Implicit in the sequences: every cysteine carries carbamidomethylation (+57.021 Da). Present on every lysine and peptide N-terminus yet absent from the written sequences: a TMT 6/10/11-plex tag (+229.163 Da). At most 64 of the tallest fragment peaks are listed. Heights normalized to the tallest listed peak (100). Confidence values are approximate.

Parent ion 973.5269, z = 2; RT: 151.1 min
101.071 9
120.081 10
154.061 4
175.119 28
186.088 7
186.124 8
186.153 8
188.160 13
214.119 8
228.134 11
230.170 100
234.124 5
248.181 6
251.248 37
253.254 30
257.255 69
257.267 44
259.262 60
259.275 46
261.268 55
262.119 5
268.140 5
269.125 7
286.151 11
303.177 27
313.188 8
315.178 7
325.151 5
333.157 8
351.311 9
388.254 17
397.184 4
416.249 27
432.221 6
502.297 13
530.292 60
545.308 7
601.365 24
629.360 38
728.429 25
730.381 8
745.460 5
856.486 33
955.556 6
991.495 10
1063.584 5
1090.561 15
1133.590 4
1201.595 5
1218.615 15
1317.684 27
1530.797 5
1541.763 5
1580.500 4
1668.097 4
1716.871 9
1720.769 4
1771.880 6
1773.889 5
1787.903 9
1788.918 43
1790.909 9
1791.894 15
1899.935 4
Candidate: WNVVQVNFGQIEQR - 80%; or WNVVQVNFGQLEQR - 20%
Leucine and isoleucine cannot be told apart here.
Observed mass: 1945.039 Da
Ions assigned, assuming the first: cleaved tag 230.170; b2 530.292; b3 629.360; b5 856.486; y1 175.119; y2 303.177; b1 416.249; y11 1317.684; b4 728.429; a3 601.365; a1 388.254; y9 1090.561; y10 1218.615; a2 502.297; y2-NH3 286.151; y8 991.495; immonium F 120.081; immonium Q 101.071; int. FGQ 333.157; int. NVV 313.188; y6 730.381; y4 545.308; b6 955.556; y3 432.221; y10-NH3 1201.595; y13 1530.797

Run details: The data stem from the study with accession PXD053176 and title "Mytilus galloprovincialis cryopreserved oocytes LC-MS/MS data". organism=Mytilus galloprovincialis. Sample conditions: material: oocytes; multiplexed conditions: seawater control, DMSO 1.5 M, ethylene glycol 1.5 M, each cryoprotectant with flash freezing or monitored slow freezing; fraction: 8. The protein sample was treated with trypsin for digestion. Mass spectrometer used: LTQ Orbitrap Elite.